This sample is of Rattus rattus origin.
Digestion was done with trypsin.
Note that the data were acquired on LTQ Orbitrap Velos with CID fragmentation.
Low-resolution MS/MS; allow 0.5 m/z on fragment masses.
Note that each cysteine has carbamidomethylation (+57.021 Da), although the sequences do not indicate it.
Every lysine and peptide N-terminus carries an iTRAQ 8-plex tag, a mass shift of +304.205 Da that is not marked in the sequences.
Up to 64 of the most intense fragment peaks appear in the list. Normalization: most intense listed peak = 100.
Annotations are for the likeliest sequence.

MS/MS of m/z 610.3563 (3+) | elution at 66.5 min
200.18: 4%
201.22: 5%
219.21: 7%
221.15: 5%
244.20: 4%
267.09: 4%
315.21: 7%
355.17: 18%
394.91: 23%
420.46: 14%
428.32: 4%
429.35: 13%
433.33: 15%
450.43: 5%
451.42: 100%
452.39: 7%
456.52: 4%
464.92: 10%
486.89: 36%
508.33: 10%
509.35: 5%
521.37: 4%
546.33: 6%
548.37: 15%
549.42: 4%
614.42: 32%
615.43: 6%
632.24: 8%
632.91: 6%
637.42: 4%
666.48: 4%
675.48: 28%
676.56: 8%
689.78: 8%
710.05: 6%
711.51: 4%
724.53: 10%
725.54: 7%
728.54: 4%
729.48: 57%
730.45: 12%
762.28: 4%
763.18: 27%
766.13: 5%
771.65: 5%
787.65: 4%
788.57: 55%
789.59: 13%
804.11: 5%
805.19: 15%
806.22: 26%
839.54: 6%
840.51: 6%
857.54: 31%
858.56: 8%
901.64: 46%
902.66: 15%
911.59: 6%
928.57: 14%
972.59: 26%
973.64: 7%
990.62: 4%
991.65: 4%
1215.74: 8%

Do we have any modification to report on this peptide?
No, there is none to report.

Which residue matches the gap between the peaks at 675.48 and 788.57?
The difference is 113.09, which corresponds to leucine or isoleucine (L/I), residue mass 113.08.

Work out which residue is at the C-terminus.
Lysine, symbol K.

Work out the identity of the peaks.
451.42 [y1]; 614.42 [y2]; 729.48 [y3]; 857.54 [y4]; 429.35 [y4^2]; 928.57 [y5]; 464.92 [y5^2]; 521.37 [y6^2]; 433.33 [b1]; 546.33 [b2]; 675.48 [b3]; 788.57 [b4]; 394.91 [b4^2]; 901.64 [b5]; 972.59 [b6]; 486.89 [b6^2]; 1215.74 [b8]; 711.51 [y3-H2O]; 839.54 [y4-H2O]; 911.59 [y5-NH3]; 452.39 [y1 iso1]; 615.43 [y2 iso1]; 676.56 [b3 iso1]; 730.45 [y3 iso1]; 789.59 [b4 iso1]; 858.56 [y4 iso1]; 902.66 [b5 iso1]; 973.64 [b6 iso1]

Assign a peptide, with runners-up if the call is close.
QLELLAQDYK 99%

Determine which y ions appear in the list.
y1, y2, y3, y4, y5 and y6.

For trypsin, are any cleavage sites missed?
None were missed.

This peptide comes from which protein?
Mitofusin-2 (Mfn2, Q8R500, Rattus norvegicus), residues 407 to 416.